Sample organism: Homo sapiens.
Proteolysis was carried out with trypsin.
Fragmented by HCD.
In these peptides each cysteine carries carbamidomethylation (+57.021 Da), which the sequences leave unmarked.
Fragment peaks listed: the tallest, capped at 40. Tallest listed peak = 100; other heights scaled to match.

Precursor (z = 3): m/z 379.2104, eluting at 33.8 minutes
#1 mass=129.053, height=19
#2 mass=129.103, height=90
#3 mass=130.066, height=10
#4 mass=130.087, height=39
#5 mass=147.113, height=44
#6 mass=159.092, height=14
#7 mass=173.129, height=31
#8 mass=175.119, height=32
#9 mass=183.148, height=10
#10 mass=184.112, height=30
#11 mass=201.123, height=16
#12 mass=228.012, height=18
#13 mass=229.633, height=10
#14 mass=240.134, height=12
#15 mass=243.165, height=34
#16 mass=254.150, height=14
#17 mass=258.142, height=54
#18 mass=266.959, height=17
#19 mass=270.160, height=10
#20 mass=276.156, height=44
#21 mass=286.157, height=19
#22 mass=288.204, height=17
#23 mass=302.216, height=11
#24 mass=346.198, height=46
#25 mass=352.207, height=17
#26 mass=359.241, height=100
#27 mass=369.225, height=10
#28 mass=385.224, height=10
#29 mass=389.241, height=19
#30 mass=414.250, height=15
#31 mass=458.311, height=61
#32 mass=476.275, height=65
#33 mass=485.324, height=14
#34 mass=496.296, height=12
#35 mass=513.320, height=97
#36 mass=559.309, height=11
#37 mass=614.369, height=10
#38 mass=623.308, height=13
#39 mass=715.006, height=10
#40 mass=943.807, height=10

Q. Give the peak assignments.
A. [(129.10, "y1-H2O"), (130.07, "y2-NH3++"), (130.09, "y1-NH3"), (147.11, "y1"), (159.09, "immonium W"), (229.63, "y4-H2O++"), (258.14, "y2-H2O"), (276.16, "y2"), (385.22, "internal-VWV"), (389.24, "y3"), (414.25, "b3"), (476.28, "y4"), (485.32, "a4"), (496.30, "b4-NH3"), (513.32, "b4"), (559.31, "y5-CH4SO"), (623.31, "y5")]

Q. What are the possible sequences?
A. KVWVM[Oxidation]SLEK
Match probability: 0.99

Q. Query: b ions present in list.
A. b3 and b4.

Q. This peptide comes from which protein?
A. Cyclic AMP-responsive element-binding protein 5 (CREB5, Q02930), residues 397 to 405.

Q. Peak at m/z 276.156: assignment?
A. The signal at m/z 276.156 corresponds to y2, namely the last 2 residues (EK), charge 1+.

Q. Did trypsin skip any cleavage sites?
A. Cleavage did not occur after K1; the total is 1.